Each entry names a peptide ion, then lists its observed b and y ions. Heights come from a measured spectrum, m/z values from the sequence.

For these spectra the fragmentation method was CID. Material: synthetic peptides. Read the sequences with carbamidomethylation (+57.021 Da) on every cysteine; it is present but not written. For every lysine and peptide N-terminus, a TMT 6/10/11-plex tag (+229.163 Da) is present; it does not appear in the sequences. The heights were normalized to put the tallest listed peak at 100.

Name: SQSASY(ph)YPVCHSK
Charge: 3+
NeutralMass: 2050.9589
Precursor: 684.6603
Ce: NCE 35
mz: [1452.607, 1362.611, 1292.576, 1193.508, 1119.582, 1096.455, 956.518, 933.392, 859.466, 838.852, 804.360, 795.336, 760.397, 725.325, 690.362, 603.330, 600.367, 560.295, 532.293, 478.763, 463.308, 445.261, 430.237, 380.702, 376.276, 317.202, 300.687]
int: [10, 1, 51, 6, 2, 82, 34, 37, 18, 10, 8, 19, 58, 13, 6, 48, 60, 17, 10, 68, 100, 25, 15, 70, 47, 6, 12]
annotation: ["b10", "y8", "b9", "b8", "y7", "b7", "y6", "b6", "y5", "b12++", "y11++", "b11++", "y4", "y9++", "b5", "b4", "y3", "y7++", "b3", "y6++", "y2", "b2", "y5++", "y4++", "y1", "b1", "y3++"]

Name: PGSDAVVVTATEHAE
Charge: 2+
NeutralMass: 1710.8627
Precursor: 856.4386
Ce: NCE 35
mz: [1356.721, 1227.678, 1126.631, 1055.593, 956.468, 954.546, 782.912, 758.332, 756.409, 747.393, 664.820, 657.284, 621.304, 586.303, 485.199, 471.276, 429.204, 356.156, 327.223]
int: [29, 6, 16, 14, 6, 29, 100, 20, 31, 92, 2, 14, 6, 22, 4, 2, 2, 12, 2]
annotation: ["b12", "b11", "b10", "b9", "y9", "b8", "b14++", "y7", "b6", "b13++", "y13++", "y6", "y12++", "b4", "y4", "b3", "y8++", "y3", "b1"]

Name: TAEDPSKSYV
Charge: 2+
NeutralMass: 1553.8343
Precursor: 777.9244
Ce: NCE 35
mz: [1224.631, 1153.594, 1024.551, 909.524, 812.472, 725.440, 719.385, 646.325, 637.853, 594.337, 531.298, 402.255, 331.218]
int: [4, 3, 7, 98, 2, 2, 17, 100, 10, 8, 10, 3, 3]
annotation: ["y9", "y8", "y7", "y6", "y5", "y4", "b9++", "b4", "b8++", "b7++", "b3", "b2", "b1"]

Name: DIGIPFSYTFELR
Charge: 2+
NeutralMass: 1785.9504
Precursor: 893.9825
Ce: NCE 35
mz: [1612.846, 1499.762, 1442.768, 1370.719, 1329.684, 1272.662, 1223.651, 1159.578, 1122.603, 1062.526, 959.540, 915.457, 872.508, 828.425, 725.440, 665.362, 628.387, 564.314, 515.303, 458.281, 345.197, 288.203]
int: [3, 9, 11, 1, 19, 4, 2, 100, 3, 3, 3, 4, 12, 2, 2, 2, 53, 2, 50, 12, 21, 5]
annotation: ["b12", "b11", "y12", "b10", "y11", "y10", "b9", "y9", "b8", "y8", "b7", "y7", "b6", "y6", "b5", "y5", "b4", "y4", "b3", "b2", "b1", "y2"]

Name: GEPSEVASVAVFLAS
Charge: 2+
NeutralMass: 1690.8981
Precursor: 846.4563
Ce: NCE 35
mz: [1402.742, 1255.673, 1156.605, 1085.568, 986.499, 899.467, 828.430, 793.445, 729.362, 706.413, 607.345, 600.319, 437.239]
int: [18, 45, 18, 64, 9, 18, 100, 55, 18, 9, 36, 9, 9]
annotation: ["b12", "b11", "b10", "b9", "b8", "b7", "b6", "y8", "b5", "y7", "y6", "b4", "y4"]

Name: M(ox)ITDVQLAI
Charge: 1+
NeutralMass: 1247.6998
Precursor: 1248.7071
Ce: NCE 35
mz: [1117.612, 1046.575, 933.491, 805.433, 706.364, 591.337, 490.290, 377.206]
int: [100, 82, 46, 33, 30, 4, 3, 2]
annotation: ["b8", "b7", "b6", "b5", "b4", "b3", "b2", "b1"]

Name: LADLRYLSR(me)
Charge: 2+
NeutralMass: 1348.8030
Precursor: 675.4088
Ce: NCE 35
mz: [1161.683, 1074.651, 1007.563, 936.526, 821.499, 798.503, 708.415, 642.402, 581.345, 552.314, 537.829, 529.318, 504.285, 468.767, 414.291, 411.253, 389.251, 343.254, 276.167]
int: [9, 2, 4, 4, 58, 3, 1, 5, 7, 7, 3, 100, 2, 1, 7, 26, 1, 8, 1]
annotation: ["b8", "b7", "y8", "y7", "y6", "b5", "y5", "b4", "b8++", "y4", "b7++", "b3", "y8++", "y7++", "b2", "y6++", "y3", "b1", "y2"]

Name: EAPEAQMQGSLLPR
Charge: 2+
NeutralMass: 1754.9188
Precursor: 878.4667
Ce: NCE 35
mz: [1581.814, 1484.762, 1397.721, 1371.678, 1326.683, 1258.594, 1229.631, 1114.540, 1100.588, 1029.551, 986.481, 901.492, 855.441, 770.452, 727.382, 699.364, 663.845, 656.345, 642.393, 585.372, 527.303, 498.340, 430.250, 385.256, 359.213, 272.172]
int: [3, 19, 44, 9, 100, 6, 6, 9, 41, 12, 12, 16, 34, 9, 16, 9, 3, 34, 12, 3, 3, 6, 41, 3, 44, 6]
annotation: ["b13", "b12", "y13", "b11", "y12", "b10", "y11", "b8", "y10", "y9", "b7", "y8", "b6", "y7", "b5", "y13++", "y12++", "b4", "y6", "y5", "b3", "y4", "b2", "y3", "b1", "y2"]

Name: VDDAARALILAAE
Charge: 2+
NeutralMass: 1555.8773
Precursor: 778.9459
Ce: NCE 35
mz: [1338.794, 1267.757, 1228.653, 1154.673, 1113.626, 1041.589, 998.599, 928.505, 927.562, 857.468, 856.525, 705.419, 701.367, 700.424, 669.901, 634.382, 630.330, 629.387, 577.840, 559.292, 521.298, 464.756, 444.266, 429.238, 329.239]
int: [4, 5, 15, 11, 29, 7, 72, 1, 4, 3, 4, 69, 4, 2, 100, 51, 5, 2, 33, 56, 13, 4, 19, 5, 3]
annotation: ["b11", "b10", "y12", "b9", "y11", "b8", "y10", "b7", "y9", "b6", "y8", "b12++", "b5", "y7", "b11++", "b10++", "b4", "y6", "b9++", "b3", "b8++", "b7++", "b2", "b6++", "b1"]

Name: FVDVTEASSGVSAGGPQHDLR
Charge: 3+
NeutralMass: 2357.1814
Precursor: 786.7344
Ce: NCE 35
mz: [1536.774, 1321.684, 1280.634, 1222.615, 1193.602, 1165.594, 1136.581, 1092.542, 1078.562, 1037.512, 1036.000, 991.530, 978.487, 950.480, 941.948, 920.493, 884.435, 879.443, 834.900, 822.422, 791.450, 765.400, 719.855, 690.402, 668.347, 640.821, 597.305, 591.334, 568.794, 540.289, 519.260, 476.307, 475.744, 440.225, 411.714, 403.230, 377.239, 288.203]
int: [1, 5, 2, 7, 6, 2, 3, 9, 13, 54, 100, 19, 10, 16, 1, 21, 5, 46, 2, 15, 7, 36, 10, 19, 3, 2, 2, 10, 4, 19, 37, 3, 4, 7, 5, 7, 4, 26]
annotation: ["b14", "b11", "y13", "b10", "y12", "b9", "y11", "b20++", "b8", "y10", "b19++", "b7", "b18++", "y9", "y19++", "b6", "y18++", "y8", "y17++", "y7", "b5", "y6", "y15++", "b4", "y5", "y13++", "y12++", "b3", "y11++", "y4", "y10++", "b2", "y9++", "y8++", "y7++", "y3", "b1", "y2"]

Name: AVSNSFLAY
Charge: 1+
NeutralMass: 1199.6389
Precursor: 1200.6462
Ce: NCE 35
mz: [1019.572, 948.535, 835.451, 688.383, 601.351, 487.308, 400.276]
int: [100, 96, 52, 19, 10, 5, 6]
annotation: ["b8", "b7", "b6", "b5", "b4", "b3", "b2"]

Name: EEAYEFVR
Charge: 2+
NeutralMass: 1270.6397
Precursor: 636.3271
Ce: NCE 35
mz: [1097.535, 998.467, 913.441, 851.398, 784.399, 722.356, 713.362, 559.292, 550.298, 488.255, 421.256, 359.213, 274.187]
int: [32, 55, 23, 100, 35, 25, 8, 22, 5, 30, 53, 16, 2]
annotation: ["b7", "b6", "y7", "b5", "y6", "b4", "y5", "b3", "y4", "b2", "y3", "b1", "y2"]

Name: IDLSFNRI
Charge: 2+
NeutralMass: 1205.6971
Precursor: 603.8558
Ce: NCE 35
mz: [919.509, 864.457, 805.466, 749.430, 658.397, 636.346, 571.365, 549.314, 538.309, 458.281, 343.254]
int: [16, 26, 16, 95, 21, 26, 21, 11, 63, 100, 16]
annotation: ["b6", "y7", "b5", "y6", "b4", "y5", "b3", "y4", "b7++", "b2", "b1"]

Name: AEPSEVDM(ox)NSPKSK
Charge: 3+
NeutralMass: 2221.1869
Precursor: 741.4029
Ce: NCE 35
mz: [1305.583, 1218.551, 1118.693, 1104.508, 1004.650, 961.501, 957.473, 923.966, 917.618, 896.979, 880.451, 848.453, 842.446, 820.566, 804.937, 743.377, 690.881, 633.368, 614.335, 559.850, 527.303, 502.829, 463.308, 459.313, 430.250, 376.276, 301.207]
int: [5, 3, 3, 3, 7, 10, 100, 4, 30, 84, 7, 6, 13, 3, 1, 8, 9, 93, 5, 13, 2, 25, 9, 49, 57, 7, 14]
annotation: ["b10", "b9", "y6", "b8", "y5", "y13++", "b7", "b13++", "y4", "y12++", "b12++", "y11++", "b6", "y3", "y10++", "b5", "y8++", "y7++", "b4", "y6++", "b3", "y5++", "y2", "y4++", "b2", "y1", "b1"]